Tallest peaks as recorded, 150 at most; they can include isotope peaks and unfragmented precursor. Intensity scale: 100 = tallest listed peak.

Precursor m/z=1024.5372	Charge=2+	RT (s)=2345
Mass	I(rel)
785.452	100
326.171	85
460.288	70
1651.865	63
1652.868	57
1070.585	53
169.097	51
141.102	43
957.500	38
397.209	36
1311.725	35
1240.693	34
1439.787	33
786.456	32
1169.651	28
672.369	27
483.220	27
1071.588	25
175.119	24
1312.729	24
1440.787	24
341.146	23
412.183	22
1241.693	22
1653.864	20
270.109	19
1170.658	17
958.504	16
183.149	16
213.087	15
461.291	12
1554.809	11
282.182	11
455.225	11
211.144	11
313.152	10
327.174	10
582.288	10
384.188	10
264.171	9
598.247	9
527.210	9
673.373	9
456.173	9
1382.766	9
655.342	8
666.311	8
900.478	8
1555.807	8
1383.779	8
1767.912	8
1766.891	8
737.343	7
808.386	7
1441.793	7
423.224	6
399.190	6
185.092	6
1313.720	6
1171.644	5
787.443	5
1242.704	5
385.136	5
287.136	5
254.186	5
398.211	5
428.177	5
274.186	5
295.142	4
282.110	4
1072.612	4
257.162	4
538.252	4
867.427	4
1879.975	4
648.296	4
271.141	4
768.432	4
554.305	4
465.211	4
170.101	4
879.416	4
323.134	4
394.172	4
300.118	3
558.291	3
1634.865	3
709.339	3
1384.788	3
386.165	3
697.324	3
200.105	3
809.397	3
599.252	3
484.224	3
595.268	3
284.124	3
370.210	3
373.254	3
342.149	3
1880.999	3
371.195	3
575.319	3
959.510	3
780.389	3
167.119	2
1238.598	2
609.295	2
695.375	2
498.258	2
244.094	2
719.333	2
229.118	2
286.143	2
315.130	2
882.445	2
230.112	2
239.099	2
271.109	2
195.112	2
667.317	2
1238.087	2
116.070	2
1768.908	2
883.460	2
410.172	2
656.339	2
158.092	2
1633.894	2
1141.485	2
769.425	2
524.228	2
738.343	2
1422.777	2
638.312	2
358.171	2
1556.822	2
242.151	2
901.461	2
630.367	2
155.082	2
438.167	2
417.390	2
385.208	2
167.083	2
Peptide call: APLDPDGAAAVLGDLPDSVVR
Certainty: 99%
Alternative assignments: nothing close
Matched intensity: 87%
Peak labels:
- 175.119: y1
- 274.186: y2
- 373.254: y3
- 460.288: y4
- 575.319: y5
- 672.369: y6
- 785.452: y7
- 900.478: y8
- 957.500: y9
- 1070.585: y10
- 1169.651: y11
- 1240.693: y12
- 1311.725: y13
- 1382.766: y14
- 1439.787: y15
- 1554.809: y16
- 1651.865: y17
- 1766.891: y18
- 1879.975: y19
- 169.097: b2
- 282.182: b3
- 397.209: b4
- 666.311: b7
- 737.343: b8
- 808.386: b9
- 879.416: b10
- 158.092: y1-NH3
- 257.162: y2-NH3
- 558.291: y5-NH3
- 655.342: y6-NH3
- 768.432: y7-NH3
- 883.460: y8-NH3
- 264.171: b3-H2O
- 648.296: b7-H2O
- 719.333: b8-H2O
- 141.102: a2
- 254.186: a3
- 638.312: a7
- 780.389: a9
- 183.149: internal-PL-CO
- 185.092: internal-DP-CO
- 200.105: internal-GAA
- 211.144: internal-PL
- 213.087: internal-DP
- 229.118: internal-LD
- 242.151: internal-AAV
- 244.094: internal-DGA
- 270.109: internal-PDG
- 271.141: internal-GAAA
- 282.110: internal-PDS-H2O
- 286.143: internal-LGD
- 300.118: internal-PDS
- 315.130: internal-DGAA
- 326.171: internal-PLD
- 341.146: internal-PDGA
- 385.136: internal-DPDG
- 385.208: internal-VLGD
- 399.190: internal-PDSV
- 412.183: internal-PDGAA
- 423.224: internal-PLDP
- 483.220: internal-PDGAAA
- 498.258: internal-PDSVV
- 538.252: internal-PLDPD
- 595.268: internal-PLDPDG
- 170.101: b2+i
- 327.174: internal-PLD+i
- 342.149: internal-PDGA+i
- 398.211: b4+i
- 461.291: y4+i
- 484.224: internal-PDGAAA+i
- 656.339: y6-NH3+i
- 667.317: b7+i
- 673.373: y6+i
- 738.343: b8+i
- 786.456: y7+i
- 809.397: b9+i
- 958.504: y9+i
- 959.510: y9+2i
- 1071.588: y10+i
- 1170.658: y11+i
- 1241.693: y12+i
- 1242.704: y12+2i
- 1312.729: y13+i
- 1383.779: y14+i
- 1384.788: y14+2i
- 1440.787: y15+i
- 1441.793: y15+2i
- 1555.807: y16+i
- 1556.822: y16+2i
- 1652.868: y17+i
- 1653.864: y17+2i

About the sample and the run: The sample was sourced from Haloferax volcanii. Sample conditions: material: cytoplasmic extract, nickel affinity eluate; extract: His6-tag co-affinity isolation, tryptic digest. Proteins were proteolysed with trypsin. Recorded with HCD fragmentation (instrument: LTQ Orbitrap Velos).